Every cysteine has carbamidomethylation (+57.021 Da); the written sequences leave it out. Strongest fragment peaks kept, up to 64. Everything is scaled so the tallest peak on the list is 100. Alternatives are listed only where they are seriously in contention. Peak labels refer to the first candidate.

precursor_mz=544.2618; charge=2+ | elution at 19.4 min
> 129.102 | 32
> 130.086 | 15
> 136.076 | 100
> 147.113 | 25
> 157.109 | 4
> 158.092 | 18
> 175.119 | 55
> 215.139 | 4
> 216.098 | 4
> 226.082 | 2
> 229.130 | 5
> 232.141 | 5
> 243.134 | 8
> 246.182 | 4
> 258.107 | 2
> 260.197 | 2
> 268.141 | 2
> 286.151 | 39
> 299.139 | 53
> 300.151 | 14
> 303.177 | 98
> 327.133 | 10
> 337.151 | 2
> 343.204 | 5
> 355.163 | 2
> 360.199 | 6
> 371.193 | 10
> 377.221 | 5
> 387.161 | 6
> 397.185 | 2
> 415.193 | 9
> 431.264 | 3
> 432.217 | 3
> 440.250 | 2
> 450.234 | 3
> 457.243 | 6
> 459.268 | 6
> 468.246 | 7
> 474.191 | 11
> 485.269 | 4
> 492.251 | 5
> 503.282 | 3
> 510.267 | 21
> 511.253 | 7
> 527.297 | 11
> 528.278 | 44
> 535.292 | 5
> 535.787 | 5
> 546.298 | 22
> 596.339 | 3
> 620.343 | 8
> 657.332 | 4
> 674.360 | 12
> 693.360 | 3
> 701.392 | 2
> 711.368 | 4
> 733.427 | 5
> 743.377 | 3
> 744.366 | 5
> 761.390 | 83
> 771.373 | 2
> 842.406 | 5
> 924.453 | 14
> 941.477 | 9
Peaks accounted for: imm(Y) = 136.08; y(1)-H2O = 157.11; y(1)-NH3 = 158.09; y(1) = 175.12; internal-SQ = 216.10; y(2) = 232.14; a(2) = 299.14; b(2) = 327.13; y(3) = 360.20; y(4) = 459.27; y(5) = 546.30; y(6)-NH3 = 657.33; y(6) = 674.36; y(7)-H2O = 743.38; y(7)-NH3 = 744.37; y(7) = 761.39; y(8) = 924.45
First choice: YYSQSVQGR (prob. 0.99)
Calculated mass: 1086.5094 Da
Share of listed intensity explained: 46%
Backbone bonds with an ion: 8 of 8
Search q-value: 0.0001

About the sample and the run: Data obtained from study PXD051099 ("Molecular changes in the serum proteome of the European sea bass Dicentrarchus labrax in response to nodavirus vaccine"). Organism of origin: Dicentrarchus labrax. Conditions of this sample: material: blood serum. Proteins were digested with trypsin. Acquired on Orbitrap Exploris 480.